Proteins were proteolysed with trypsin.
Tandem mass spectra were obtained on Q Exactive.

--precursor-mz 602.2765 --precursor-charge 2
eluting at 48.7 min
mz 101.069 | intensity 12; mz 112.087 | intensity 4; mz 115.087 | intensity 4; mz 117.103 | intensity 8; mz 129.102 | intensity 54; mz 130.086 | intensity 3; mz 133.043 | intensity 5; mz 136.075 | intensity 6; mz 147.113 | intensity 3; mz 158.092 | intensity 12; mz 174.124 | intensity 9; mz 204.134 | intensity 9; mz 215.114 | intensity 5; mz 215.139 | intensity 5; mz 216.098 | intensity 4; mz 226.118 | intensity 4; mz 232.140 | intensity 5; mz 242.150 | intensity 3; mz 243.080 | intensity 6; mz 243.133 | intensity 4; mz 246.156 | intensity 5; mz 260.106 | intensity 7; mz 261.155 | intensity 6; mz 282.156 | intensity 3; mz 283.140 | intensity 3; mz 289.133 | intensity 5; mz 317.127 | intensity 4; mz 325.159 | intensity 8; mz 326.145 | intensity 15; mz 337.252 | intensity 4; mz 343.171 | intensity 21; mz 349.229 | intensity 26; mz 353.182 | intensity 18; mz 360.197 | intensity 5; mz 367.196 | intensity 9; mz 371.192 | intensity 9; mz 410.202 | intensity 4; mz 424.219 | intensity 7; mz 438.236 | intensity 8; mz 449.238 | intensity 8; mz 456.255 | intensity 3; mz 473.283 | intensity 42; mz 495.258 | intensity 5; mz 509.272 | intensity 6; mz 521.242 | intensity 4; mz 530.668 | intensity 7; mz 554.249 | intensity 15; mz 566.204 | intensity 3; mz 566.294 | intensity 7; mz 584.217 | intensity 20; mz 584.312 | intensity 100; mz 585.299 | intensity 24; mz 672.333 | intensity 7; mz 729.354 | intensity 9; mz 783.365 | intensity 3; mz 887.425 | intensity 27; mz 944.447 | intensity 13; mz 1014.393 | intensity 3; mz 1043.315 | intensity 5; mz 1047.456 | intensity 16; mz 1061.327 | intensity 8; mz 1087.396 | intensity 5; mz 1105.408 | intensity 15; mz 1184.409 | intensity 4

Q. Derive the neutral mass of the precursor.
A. Multiplying (m/z − 1.00728) by 2 gives a neutral mass of 1202.538 Da.

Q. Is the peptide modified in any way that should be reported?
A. Yes: carbamidomethylation on the N-terminus and carbamidomethylation on C2.

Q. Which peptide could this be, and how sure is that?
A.
- [Carbamidomethyl]-VC[Carbamidomethyl]SQYAAYGK	90%

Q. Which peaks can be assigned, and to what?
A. a1 (129.102) | y1-NH3 (130.086) | imm(C(cam)) (133.043) | imm(Y) (136.075) | y1 (147.113) | y2 (204.134) | a2 (289.133) | b2 (317.127) | y3 (367.196) | y4 (438.236) | y5 (509.272) | y6 (672.333) | y7-NH3 (783.365) | y8 (887.425) | y9 (1047.456)

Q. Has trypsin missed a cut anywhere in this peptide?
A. Missed sites: 0.

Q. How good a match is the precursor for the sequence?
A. The theoretical value, m/z 602.2768, yields a relative error of -0.5 ppm.